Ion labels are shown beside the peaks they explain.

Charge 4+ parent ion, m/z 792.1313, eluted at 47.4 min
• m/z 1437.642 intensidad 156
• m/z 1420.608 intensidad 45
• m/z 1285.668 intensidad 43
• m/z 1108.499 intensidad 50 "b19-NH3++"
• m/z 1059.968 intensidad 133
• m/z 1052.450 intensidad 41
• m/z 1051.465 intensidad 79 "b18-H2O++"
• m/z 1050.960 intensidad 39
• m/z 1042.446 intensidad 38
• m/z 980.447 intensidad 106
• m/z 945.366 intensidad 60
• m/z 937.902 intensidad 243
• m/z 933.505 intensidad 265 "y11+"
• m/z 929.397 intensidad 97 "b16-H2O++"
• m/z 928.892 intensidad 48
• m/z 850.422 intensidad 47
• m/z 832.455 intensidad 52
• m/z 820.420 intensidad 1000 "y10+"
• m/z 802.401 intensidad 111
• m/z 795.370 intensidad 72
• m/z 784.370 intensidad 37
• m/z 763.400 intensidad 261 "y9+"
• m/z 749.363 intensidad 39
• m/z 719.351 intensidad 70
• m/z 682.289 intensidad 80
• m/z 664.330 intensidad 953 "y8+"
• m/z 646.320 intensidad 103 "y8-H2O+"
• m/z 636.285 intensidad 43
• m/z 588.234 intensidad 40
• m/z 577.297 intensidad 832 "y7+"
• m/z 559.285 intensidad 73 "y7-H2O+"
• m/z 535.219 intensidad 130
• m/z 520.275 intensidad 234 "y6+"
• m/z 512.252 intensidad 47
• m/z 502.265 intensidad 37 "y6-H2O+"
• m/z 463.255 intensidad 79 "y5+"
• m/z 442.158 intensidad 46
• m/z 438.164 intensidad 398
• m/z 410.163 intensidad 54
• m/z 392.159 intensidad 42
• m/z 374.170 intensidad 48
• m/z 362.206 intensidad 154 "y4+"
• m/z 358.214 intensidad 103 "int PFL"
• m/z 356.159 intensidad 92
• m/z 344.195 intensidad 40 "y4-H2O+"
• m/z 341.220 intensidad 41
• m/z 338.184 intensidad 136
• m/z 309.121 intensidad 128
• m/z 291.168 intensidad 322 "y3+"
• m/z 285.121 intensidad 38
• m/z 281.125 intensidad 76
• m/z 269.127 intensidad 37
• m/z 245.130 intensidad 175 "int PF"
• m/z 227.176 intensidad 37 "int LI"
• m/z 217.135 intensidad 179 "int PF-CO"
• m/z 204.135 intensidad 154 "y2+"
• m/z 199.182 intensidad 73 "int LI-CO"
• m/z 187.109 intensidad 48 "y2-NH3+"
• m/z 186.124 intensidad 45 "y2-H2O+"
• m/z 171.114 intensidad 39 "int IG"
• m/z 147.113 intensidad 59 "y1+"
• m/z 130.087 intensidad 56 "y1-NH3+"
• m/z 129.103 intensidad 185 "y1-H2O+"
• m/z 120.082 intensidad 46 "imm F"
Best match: EDC[Carbamidomethyl]ESPAPEADRPHQRPFLIGVSGGTASGK
Conf.: 0.90
Alternative assignments: nothing close
Chemical formula: C133H209N41O47S
Calculated mass: 3164.4945 Da
Precursor mass error: +0.5 ppm
Source protein: Uridine-cytidine kinase 1 (UCK1, Q9HA47)
Species: Homo sapiens
Observed mass: 3164.496 Da
Order not fixed by the main ion series: E1-L19

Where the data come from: The sample under study is from Homo sapiens. The data were collected using HCD fragmentation.